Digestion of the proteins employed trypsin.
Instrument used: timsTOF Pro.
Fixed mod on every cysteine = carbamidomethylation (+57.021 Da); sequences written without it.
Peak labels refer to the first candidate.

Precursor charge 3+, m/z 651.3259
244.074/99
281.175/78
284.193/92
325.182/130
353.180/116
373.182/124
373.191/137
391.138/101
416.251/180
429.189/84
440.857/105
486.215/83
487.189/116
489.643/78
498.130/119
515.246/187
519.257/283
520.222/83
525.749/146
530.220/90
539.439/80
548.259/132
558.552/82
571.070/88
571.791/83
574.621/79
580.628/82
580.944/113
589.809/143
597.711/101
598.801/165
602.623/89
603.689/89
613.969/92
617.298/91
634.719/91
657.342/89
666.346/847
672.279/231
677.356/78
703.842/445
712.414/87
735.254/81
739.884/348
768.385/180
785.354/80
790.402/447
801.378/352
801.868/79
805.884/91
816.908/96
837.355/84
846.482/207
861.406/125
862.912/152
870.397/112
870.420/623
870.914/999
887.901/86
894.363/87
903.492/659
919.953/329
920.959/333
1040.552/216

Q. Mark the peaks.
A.
416.251,y3 +LQR
846.482,y7
903.492,y8 +G
1040.552,y9 +H
666.346,y12^2 +PGH
739.884,y13^2 +F
790.402,y14^2 +T
870.420,y15^2 +C
919.953,y16^2 +V
373.191,b3 +IVC
861.406,y15-H2O^2
486.215,int(PGHHG)
870.914,y15^2 M+1

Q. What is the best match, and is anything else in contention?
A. {"IVCTFPGHHGPVYALQR": "high, 99%"}

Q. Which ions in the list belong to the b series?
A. b3.